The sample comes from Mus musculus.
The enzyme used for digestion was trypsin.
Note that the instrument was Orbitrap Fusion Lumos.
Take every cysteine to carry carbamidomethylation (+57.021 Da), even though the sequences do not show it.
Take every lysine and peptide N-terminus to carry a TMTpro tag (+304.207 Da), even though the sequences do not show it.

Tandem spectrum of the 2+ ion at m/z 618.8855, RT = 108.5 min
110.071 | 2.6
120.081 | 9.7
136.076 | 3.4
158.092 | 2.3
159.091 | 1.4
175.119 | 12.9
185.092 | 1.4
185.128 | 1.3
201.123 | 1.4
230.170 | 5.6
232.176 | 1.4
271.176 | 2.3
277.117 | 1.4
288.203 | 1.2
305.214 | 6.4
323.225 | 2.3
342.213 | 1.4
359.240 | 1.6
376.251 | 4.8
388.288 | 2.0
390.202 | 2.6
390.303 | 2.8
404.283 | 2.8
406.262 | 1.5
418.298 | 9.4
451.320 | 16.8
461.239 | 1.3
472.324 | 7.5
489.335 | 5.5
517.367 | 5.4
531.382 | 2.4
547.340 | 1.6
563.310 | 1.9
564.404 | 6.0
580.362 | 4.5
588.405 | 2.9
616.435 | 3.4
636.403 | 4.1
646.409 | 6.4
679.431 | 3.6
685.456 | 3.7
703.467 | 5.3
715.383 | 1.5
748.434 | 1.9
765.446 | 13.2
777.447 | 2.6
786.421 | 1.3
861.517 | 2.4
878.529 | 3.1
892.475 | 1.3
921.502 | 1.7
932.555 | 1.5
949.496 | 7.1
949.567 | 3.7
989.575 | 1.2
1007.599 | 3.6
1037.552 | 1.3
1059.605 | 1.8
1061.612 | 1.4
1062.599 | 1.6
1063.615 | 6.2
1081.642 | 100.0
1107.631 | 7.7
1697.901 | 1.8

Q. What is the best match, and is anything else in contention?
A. ALFEIALR
Estimated confidence: 99%
Could also be: none found

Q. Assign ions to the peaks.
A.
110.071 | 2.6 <n/a>
120.081 | 9.7 <imm(F)>
136.076 | 3.4 <n/a>
158.092 | 2.3 <y_1-17>
159.091 | 1.4 <n/a>
175.119 | 12.9 <y_1>
185.092 | 1.4 <n/a>
185.128 | 1.3 <n/a>
201.123 | 1.4 <n/a>
230.170 | 5.6 <n/a>
232.176 | 1.4 <n/a>
271.176 | 2.3 <y_2-17>
277.117 | 1.4 <n/a>
288.203 | 1.2 <y_2>
305.214 | 6.4 <whole tag>
323.225 | 2.3 <n/a>
342.213 | 1.4 <y_3-17>
359.240 | 1.6 <y_3>
376.251 | 4.8 <b_1>
388.288 | 2.0 <n/a>
390.202 | 2.6 <int(LFE)>
390.303 | 2.8 <n/a>
404.283 | 2.8 <n/a>
406.262 | 1.5 <n/a>
418.298 | 9.4 <n/a>
451.320 | 16.8 <n/a>
461.239 | 1.3 <int(FEIA)>
472.324 | 7.5 <y_4>
489.335 | 5.5 <b_2>
517.367 | 5.4 <n/a>
531.382 | 2.4 <n/a>
547.340 | 1.6 <n/a>
563.310 | 1.9 <n/a>
564.404 | 6.0 <n/a>
580.362 | 4.5 <n/a>
588.405 | 2.9 <n/a>
616.435 | 3.4 <n/a>
636.403 | 4.1 <b_3>
646.409 | 6.4 <n/a>
679.431 | 3.6 <n/a>
685.456 | 3.7 <n/a>
703.467 | 5.3 <n/a>
715.383 | 1.5 <n/a>
748.434 | 1.9 <y_6>
765.446 | 13.2 <b_4>
777.447 | 2.6 <n/a>
786.421 | 1.3 <n/a>
861.517 | 2.4 <y_7>
878.529 | 3.1 <b_5>
892.475 | 1.3 <n/a>
921.502 | 1.7 <n/a>
932.555 | 1.5 <n/a>
949.496 | 7.1 <n/a>
949.567 | 3.7 <b_6>
989.575 | 1.2 <n/a>
1007.599 | 3.6 <n/a>
1037.552 | 1.3 <n/a>
1059.605 | 1.8 <n/a>
1061.612 | 1.4 <n/a>
1062.599 | 1.6 <n/a>
1063.615 | 6.2 <n/a>
1081.642 | 100.0 <n/a>
1107.631 | 7.7 <n/a>
1697.901 | 1.8 <n/a>

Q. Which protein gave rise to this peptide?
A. Activating signal cointegrator 1 complex subunit 3 (Ascc3, E9PZJ8), residues 1093 to 1100.

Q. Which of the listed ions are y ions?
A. y1, y2, y3, y4, y6 and y7.